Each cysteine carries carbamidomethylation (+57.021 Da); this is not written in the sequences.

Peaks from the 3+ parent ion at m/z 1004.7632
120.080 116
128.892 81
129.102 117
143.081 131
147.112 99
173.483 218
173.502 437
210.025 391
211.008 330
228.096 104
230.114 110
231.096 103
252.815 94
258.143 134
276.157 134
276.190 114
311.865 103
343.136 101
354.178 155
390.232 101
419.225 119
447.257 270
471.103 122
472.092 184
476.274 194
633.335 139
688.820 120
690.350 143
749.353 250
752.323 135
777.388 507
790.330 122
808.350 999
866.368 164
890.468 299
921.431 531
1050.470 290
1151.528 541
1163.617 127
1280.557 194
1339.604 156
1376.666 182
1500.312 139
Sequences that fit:
#1 AATQCEFSKQEFMDGMTELGCDSIEK (highly likely, 90%)
Molecular formula: C124H194N32O47S4 | Calculated monoisotopic mass: 3011.2657 Da | Mass error: +0.7 ppm | Intensity explained: 45% | Bond coverage: 10 of 25
Peak labels:
y7 808.35
b10 1151.53
y8 921.43
y9 1050.47
y4 476.27
b11 1280.56
y12 1339.60
b4-H2O 354.18
y2-H2O 258.14
y2 276.16
b2 143.08
b7-H2O 790.33
y1-H2O 129.10
immonium F 120.08
int(TQ) 230.11
int(TE) 231.10
y1 147.11

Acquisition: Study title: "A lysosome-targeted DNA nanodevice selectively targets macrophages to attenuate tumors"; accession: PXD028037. Material from Mus musculus was analysed. Digestion was done with trypsin. Instrument: Orbitrap Fusion Lumos, HCD.